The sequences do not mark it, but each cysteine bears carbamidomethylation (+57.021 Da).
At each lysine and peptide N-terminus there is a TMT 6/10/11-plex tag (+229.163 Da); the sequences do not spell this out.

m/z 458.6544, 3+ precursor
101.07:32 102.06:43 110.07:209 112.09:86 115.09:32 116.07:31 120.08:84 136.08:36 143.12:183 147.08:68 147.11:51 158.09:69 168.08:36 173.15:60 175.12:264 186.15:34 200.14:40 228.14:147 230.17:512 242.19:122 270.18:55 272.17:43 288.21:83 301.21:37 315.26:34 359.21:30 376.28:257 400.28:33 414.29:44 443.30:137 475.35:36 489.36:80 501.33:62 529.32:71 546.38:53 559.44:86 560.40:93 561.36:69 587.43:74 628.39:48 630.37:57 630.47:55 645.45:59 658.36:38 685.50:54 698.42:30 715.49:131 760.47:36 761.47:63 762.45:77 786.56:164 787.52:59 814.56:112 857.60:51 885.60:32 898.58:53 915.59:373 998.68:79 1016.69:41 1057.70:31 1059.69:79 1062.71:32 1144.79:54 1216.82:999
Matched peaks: 230.17: tag ion, 376.28: y1, 443.30: b5++, 489.36: y2, 559.44: a1, 560.40: y3, 587.43: b1, 630.47: a2, 715.49: b3, 786.56: a4, 787.52: y6, 814.56: b4, 857.60: a5, 885.60: b5, 998.68: b6
Best match: KAGVALK
Confidence: 98%
Competing matches: nothing close
Elemental formula: C55[13C]12H119N12[15N]3O14
Bonds covered: 5 of 6
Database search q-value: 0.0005
Protein: Small ribosomal subunit protein uS13 (rpsM, Q0K642)
Location: 114-120
Precursor neutral mass: 1372.941 Da
Stretches of unproven order: A2-G3

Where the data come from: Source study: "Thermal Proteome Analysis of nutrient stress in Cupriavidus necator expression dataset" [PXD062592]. Sample origin: Cupriavidus necator H16. The sample: strain: H16; material: cells. The proteins had been digested by trypsin. The mass spectrometer was Q Exactive. Fragments with a clear isotope pattern were recalculated as singly charged ions.